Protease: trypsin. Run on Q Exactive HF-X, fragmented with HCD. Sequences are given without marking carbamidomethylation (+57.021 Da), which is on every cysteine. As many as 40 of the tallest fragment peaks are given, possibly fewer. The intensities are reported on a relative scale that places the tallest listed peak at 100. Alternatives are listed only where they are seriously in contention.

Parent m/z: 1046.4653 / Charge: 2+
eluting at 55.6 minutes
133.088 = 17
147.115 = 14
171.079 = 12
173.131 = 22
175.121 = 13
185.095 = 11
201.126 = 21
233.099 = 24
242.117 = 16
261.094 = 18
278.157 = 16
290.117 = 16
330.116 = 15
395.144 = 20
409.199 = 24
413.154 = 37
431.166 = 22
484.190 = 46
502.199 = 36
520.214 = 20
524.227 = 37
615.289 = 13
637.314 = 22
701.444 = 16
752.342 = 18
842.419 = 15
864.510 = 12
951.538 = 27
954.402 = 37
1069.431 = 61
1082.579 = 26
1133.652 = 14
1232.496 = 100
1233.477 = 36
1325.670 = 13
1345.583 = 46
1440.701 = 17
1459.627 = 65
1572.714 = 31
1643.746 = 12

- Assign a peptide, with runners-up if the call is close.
  EMSTALNLYDSDDIDMMK
Certainty: confident
Next best: -

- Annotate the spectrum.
  147.12 y1
233.10 a2
261.09 b2
278.16 y2
330.12 b3-H2O
409.20 y3
431.17 b4-H2O
502.20 b5-H2O
520.21 b5
524.23 y4
615.29 b6-H2O
637.31 y5
752.34 y6
842.42 b8-H2O
954.40 y8
1069.43 y9
1232.50 y10
1345.58 y11
1459.63 y12
1572.71 y13
1643.75 y14

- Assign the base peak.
  That's y10 at m/z 1232.496, in other words the last 10 residues (YDSDDIDMMK), charge 1+.